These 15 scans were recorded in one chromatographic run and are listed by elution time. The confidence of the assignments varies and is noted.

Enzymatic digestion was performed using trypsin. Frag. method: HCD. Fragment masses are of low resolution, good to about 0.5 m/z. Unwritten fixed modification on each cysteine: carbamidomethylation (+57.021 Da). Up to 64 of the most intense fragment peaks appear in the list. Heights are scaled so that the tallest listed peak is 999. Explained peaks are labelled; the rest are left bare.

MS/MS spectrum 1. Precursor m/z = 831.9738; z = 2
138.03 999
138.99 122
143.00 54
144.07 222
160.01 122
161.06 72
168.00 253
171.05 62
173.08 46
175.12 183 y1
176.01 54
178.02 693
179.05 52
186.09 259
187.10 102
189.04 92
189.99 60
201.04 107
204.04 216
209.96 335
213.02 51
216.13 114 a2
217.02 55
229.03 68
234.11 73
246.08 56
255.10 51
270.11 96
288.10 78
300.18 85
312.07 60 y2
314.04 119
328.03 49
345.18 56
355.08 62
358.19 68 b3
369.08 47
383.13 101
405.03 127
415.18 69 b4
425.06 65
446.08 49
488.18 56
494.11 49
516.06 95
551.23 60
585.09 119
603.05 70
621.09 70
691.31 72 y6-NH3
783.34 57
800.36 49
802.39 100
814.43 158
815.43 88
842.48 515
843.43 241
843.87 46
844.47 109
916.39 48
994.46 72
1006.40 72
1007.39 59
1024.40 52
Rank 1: (+43.01)-LSNGLARLSSPVLHR
Est. probability: 0.35

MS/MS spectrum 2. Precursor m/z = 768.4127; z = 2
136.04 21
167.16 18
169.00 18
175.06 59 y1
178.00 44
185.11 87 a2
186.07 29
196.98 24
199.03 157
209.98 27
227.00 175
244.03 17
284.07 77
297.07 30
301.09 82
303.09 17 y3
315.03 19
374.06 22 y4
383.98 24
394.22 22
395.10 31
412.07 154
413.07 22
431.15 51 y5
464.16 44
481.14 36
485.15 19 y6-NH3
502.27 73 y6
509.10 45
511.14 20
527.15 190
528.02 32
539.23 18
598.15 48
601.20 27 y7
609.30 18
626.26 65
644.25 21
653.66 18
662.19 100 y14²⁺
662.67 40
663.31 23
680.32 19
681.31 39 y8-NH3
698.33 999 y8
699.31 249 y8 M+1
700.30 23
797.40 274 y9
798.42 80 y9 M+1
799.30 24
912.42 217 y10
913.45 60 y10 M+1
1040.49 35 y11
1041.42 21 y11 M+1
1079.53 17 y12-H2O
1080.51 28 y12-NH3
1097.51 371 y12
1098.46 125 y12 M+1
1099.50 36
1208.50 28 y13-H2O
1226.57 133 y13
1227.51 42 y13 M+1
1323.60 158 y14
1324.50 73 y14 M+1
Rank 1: VLPEGQDVPVAGAGAR
Est. probability: 0.99
Precursor error: +0.3 ppm | Matched intensity: 67% | Cleavages seen: 13 of 15 | Order taken from the database: V1-L2, G14-A15

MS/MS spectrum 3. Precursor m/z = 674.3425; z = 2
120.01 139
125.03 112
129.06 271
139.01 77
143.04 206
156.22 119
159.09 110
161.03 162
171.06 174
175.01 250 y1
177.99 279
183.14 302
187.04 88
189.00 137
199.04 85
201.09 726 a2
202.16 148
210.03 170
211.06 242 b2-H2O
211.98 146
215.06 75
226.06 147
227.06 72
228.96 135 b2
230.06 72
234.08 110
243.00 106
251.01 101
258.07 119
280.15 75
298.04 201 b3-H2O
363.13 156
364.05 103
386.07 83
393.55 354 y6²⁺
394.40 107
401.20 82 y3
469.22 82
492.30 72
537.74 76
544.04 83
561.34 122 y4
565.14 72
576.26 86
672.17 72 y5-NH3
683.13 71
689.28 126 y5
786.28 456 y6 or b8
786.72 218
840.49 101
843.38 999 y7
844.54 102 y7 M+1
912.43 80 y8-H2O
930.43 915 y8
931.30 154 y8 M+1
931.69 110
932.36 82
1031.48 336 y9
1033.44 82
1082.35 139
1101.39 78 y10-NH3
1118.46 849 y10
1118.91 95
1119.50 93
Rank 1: EVSTSGPQCLLR isolated at M+1
Est. probability: 0.99
Matched intensity: 53% | Cleavages seen: 9 of 11 | Order taken from the database: E1-V2

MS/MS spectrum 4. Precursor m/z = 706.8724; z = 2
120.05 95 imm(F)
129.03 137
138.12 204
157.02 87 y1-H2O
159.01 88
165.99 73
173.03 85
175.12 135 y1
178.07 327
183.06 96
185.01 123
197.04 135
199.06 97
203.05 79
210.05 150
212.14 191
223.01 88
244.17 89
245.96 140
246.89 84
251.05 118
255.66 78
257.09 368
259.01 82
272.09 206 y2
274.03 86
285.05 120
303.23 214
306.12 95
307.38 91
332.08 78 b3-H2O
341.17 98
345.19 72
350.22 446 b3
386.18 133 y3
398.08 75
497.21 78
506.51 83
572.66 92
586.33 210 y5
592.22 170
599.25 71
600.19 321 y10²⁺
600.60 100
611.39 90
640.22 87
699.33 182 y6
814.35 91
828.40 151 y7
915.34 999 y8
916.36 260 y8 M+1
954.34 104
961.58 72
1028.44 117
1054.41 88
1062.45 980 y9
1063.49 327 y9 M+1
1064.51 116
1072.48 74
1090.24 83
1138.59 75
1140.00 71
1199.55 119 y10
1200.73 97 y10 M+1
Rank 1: VLHFSEIAENPR isolated at M+1
Est. probability: 0.99
Matched intensity: 47% | Cleavages seen: 9 of 11 | Order taken from the database: V1-L2, A8-E9

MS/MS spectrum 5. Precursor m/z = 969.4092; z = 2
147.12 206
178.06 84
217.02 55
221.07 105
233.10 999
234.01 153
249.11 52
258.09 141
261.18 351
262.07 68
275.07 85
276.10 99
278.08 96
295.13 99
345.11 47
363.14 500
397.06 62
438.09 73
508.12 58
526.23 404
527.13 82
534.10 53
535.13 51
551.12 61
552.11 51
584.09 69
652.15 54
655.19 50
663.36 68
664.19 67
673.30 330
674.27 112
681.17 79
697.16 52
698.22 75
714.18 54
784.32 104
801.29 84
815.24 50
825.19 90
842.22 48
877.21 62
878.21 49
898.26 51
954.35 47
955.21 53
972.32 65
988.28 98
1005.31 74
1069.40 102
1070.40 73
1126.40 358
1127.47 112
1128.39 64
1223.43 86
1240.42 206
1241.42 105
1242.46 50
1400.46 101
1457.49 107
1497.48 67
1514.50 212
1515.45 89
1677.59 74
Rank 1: unidentified

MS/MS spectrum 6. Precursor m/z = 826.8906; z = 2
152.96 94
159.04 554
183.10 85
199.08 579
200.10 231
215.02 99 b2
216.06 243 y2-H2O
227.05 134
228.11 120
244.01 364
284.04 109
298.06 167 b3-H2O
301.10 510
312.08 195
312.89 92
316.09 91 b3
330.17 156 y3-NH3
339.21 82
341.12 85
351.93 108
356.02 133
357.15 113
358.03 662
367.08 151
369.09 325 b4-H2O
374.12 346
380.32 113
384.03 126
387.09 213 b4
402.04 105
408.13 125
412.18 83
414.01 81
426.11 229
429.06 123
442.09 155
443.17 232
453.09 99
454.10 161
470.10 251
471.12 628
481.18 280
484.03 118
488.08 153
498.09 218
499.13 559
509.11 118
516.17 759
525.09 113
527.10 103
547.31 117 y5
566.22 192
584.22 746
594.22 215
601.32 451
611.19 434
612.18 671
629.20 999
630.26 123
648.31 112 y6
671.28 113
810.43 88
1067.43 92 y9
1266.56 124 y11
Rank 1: (+43.01)-GNTAAQMCQTLSLSK
Est. probability: 0.40

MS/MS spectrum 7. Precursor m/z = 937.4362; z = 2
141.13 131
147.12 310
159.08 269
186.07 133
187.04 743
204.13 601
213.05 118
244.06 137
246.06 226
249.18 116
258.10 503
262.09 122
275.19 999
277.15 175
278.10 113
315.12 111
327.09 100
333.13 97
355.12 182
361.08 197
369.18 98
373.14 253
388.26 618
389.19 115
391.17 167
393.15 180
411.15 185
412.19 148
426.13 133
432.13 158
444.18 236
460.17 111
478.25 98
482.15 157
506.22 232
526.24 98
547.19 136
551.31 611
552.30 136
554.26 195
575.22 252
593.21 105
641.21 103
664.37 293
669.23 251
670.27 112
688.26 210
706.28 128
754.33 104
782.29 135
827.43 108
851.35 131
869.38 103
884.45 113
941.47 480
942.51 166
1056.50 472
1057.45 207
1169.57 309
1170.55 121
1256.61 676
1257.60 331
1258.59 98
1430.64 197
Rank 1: unidentified

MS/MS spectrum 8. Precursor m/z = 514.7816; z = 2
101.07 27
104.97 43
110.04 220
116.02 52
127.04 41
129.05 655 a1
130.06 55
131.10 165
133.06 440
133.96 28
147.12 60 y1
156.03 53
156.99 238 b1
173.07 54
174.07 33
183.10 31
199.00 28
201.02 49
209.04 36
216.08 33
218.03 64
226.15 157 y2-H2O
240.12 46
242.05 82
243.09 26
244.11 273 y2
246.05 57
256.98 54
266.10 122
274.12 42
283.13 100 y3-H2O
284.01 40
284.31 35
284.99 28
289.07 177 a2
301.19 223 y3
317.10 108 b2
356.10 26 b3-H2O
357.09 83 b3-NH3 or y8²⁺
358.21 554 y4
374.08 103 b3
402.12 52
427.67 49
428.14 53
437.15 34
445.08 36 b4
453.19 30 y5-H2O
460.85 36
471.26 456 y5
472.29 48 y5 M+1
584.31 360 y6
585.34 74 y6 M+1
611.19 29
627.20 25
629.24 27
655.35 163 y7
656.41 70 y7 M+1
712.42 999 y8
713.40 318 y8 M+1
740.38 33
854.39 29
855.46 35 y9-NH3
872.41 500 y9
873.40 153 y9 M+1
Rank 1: (+43.01)-LCGAILGGPK
Est. probability: 0.85
Precursor error: +0.2 ppm | Matched intensity: 72% | Cleavages seen: 9 of 9 | Order taken from the database: none

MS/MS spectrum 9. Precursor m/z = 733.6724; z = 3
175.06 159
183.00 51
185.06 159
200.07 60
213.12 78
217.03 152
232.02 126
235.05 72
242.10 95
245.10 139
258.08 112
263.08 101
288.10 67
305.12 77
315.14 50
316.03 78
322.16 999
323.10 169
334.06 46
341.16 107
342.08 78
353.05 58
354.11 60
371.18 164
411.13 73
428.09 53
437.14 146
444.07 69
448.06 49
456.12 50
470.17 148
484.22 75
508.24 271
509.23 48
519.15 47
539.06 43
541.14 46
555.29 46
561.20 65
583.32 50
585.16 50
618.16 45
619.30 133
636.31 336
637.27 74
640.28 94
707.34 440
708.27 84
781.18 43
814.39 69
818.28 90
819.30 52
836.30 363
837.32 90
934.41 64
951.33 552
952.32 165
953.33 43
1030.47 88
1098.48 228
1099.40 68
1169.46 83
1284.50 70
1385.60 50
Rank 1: unknown

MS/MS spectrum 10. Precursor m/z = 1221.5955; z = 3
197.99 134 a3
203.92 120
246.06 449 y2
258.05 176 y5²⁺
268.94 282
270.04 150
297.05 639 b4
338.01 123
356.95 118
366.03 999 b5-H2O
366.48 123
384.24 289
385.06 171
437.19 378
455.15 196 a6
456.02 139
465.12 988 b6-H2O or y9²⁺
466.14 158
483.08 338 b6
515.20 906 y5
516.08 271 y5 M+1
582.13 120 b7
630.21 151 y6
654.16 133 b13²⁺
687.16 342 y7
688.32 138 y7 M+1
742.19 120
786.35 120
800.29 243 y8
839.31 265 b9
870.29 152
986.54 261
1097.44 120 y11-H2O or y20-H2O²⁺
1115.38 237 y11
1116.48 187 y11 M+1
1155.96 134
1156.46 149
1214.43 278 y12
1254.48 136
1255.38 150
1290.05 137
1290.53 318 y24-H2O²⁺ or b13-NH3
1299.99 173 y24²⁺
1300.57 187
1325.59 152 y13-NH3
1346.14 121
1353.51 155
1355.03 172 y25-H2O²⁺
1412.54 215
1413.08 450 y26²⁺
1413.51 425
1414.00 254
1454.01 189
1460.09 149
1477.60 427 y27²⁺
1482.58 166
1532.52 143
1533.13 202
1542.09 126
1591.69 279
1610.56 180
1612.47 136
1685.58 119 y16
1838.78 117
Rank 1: E(-18.01)GGASVVQEPELEGSRQELDVEKVEGELGDGPDVK
Est. probability: 0.45
Not ruled out: EGGAS(-18.01)VVQEPELEGSRQELDVEKVEGELGDGPDVK (0.30)

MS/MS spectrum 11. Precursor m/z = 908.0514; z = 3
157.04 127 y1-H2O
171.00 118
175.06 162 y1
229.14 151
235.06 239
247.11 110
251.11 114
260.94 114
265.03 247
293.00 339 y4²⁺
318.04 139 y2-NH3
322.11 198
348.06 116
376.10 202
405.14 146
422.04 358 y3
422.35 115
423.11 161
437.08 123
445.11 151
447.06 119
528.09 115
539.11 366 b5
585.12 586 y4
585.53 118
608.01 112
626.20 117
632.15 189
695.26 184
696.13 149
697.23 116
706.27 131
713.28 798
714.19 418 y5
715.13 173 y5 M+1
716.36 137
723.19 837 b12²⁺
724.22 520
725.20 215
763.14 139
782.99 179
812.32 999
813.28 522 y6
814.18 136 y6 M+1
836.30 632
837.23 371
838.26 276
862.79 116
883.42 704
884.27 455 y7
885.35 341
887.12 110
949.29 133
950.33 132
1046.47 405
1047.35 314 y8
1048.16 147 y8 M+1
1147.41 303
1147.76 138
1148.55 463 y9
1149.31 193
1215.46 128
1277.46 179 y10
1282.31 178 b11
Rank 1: GNDDHWIIDTDYETYAVQ(+0.98)YSCR
Est. probability: 0.50
Not ruled out: GNDDHWIIDTDYETYAVQYSCR isolated at M+1 (0.10)

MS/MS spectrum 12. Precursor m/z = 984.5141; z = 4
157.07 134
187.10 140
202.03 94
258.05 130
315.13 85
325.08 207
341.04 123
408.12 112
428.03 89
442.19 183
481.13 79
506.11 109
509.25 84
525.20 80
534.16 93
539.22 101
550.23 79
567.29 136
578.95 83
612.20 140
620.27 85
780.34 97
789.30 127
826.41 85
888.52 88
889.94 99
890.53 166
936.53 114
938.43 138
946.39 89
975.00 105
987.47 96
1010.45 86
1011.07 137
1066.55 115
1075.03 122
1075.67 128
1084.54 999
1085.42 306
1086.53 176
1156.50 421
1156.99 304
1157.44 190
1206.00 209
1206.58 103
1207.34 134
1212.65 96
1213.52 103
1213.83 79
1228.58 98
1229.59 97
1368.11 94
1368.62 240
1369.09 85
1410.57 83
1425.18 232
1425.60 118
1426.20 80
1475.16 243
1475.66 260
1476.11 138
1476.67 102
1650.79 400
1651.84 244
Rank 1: none found

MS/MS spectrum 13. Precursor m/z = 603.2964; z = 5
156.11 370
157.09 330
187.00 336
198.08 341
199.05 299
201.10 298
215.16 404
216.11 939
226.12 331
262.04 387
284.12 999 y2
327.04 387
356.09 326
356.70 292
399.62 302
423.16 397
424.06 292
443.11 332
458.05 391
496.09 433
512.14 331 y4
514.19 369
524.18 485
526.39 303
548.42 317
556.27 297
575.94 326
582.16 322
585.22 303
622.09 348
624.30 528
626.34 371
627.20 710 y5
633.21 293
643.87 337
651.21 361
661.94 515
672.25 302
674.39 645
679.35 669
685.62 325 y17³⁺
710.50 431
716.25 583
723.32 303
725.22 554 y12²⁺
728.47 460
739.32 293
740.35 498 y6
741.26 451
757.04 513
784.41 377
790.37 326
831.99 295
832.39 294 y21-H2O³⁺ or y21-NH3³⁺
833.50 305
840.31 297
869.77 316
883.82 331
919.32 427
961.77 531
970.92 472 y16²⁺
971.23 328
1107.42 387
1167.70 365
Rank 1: (+43.01)-IESQENSKLSQEFHSLEDKLDLDHK
Est. probability: 0.80

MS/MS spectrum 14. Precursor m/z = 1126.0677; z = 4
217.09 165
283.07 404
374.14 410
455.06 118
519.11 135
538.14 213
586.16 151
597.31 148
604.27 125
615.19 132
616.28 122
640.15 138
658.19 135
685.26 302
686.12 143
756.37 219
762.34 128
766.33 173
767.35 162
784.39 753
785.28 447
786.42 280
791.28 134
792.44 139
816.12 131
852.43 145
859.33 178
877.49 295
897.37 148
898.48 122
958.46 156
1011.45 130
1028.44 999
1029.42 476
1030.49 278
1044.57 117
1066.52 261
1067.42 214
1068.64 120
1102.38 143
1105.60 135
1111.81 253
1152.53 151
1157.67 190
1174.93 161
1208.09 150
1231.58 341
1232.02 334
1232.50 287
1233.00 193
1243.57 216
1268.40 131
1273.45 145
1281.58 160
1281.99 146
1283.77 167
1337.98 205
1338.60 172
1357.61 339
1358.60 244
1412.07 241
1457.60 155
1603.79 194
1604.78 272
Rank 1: no reliable match

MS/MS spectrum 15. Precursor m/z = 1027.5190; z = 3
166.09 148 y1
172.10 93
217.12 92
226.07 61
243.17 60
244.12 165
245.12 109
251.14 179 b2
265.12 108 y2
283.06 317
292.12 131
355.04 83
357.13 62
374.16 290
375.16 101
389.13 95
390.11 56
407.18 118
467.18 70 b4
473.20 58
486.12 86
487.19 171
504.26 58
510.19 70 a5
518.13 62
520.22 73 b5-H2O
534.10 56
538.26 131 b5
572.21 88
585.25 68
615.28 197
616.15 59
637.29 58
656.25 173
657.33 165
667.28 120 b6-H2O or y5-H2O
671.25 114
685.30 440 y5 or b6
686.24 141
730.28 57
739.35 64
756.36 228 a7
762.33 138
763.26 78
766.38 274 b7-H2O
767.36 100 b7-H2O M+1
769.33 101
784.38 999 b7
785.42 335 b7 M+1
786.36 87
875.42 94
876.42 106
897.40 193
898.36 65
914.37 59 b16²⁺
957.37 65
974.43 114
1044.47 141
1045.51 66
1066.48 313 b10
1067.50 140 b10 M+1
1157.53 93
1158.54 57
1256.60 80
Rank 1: LHTDAFVPGQPFELQFLVLENEYQVF
Est. probability: 0.90
Precursor error: +0.7 ppm | Matched intensity: 43% | Cleavages seen: 8 of 25 | Order taken from the database: L1-H2, T3-D4, F6-V7, P8-Q10, P11-F16, L17-Q24